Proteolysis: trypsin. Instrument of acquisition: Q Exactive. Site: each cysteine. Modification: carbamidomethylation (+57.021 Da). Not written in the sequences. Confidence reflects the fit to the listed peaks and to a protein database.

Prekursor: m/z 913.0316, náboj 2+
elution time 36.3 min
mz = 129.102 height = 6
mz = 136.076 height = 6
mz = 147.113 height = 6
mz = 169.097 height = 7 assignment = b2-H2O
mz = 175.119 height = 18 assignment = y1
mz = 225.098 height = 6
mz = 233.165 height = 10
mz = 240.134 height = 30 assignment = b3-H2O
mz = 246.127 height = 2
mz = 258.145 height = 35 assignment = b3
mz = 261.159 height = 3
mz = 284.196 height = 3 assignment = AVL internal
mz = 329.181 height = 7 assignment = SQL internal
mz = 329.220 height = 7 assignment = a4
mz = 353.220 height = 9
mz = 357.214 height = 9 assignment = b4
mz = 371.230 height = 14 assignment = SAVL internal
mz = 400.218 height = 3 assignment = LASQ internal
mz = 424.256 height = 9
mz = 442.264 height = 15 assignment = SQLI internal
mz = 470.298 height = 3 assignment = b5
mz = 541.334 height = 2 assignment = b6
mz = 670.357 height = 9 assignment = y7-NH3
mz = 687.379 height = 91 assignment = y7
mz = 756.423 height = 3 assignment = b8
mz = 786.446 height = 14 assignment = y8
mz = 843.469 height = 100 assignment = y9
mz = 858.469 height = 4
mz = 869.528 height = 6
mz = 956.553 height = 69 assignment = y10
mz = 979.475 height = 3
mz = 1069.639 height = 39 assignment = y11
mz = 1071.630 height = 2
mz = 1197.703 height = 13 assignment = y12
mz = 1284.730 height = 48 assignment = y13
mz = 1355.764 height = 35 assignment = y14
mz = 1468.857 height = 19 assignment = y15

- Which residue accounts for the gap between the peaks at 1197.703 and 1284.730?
  That is a gap of 87.027, so it matches serine (S) (residue mass 87.032).

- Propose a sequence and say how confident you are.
  VSAVLASQLIGVPAATATR, secure

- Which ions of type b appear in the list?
  b3, b4, b5, b6 and b8.

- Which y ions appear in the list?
  y1, y7, y8, y9, y10, y11, y12, y13, y14 and y15.

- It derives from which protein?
  SURP motif domain-containing protein (LMXM_19_0650, E9AS17), residues 699 to 717.

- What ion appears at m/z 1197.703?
  mz=1197.703; ion=y12; description=the last 12 residues (QLIGVPAATATR), charge 1+